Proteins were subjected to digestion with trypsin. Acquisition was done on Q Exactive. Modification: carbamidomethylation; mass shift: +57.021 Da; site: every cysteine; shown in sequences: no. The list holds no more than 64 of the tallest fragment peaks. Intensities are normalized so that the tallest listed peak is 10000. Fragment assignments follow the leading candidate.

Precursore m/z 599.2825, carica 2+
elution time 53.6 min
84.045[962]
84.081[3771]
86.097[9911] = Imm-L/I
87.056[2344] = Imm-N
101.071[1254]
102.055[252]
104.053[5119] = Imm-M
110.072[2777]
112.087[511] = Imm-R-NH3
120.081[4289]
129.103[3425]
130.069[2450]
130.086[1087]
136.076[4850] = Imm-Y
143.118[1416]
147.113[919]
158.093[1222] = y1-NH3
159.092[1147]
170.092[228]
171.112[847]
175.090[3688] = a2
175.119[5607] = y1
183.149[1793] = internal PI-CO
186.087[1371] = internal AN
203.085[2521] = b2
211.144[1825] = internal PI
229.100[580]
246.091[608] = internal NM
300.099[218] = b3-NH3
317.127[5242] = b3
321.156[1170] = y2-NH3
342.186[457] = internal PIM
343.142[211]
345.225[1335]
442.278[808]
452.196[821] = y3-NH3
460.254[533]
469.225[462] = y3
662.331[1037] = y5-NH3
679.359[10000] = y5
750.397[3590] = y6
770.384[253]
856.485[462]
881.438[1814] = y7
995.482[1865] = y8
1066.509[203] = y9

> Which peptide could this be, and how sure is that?
MANMAPIMYR [0.99]

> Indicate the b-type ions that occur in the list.
b2 and b3.